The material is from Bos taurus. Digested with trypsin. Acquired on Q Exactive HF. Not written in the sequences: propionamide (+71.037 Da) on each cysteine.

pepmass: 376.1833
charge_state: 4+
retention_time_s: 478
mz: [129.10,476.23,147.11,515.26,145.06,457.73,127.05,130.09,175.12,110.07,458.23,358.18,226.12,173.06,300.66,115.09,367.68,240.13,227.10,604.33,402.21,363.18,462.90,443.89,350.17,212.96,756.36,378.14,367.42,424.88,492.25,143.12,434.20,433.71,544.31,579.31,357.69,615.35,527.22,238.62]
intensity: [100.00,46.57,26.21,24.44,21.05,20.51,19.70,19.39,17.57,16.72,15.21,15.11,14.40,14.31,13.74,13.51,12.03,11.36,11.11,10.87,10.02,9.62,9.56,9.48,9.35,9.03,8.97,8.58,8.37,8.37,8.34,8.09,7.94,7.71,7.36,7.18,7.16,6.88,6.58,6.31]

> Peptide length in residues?
Its length is 14 residues.

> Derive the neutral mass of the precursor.
1500.704 Da = 4 × (m/z − 1.00728).

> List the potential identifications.
DGGDKPEAQKP(ox)SEK, probability 0.90

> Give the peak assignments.
y(1)-H2O 129.10
y(1)-NH3 130.09
a(2) 145.06
y(1) 147.11
b(2) 173.06
PE internal 227.10
y(4)++ 238.62
y(6)-H2O++ 357.69
y(6)-NH3++ 358.18
y(3) 363.18
y(7)++ 402.21
y(11)+++ 424.88
y(12)+++ 443.89
y(8)-H2O++ 457.73
y(4)-H2O 458.23
y(13)+++ 462.90
y(4) 476.23
y(9)++ 515.26
y(10)++ 579.31
y(5) 604.33

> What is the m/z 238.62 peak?
The peak at m/z 238.62 is the ion y(4)++, which here means the last 4 residues (PSEK), charge 2+.

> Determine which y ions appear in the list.
y1, y3, y4, y5, y7, y9, y10, y11, y12 and y13.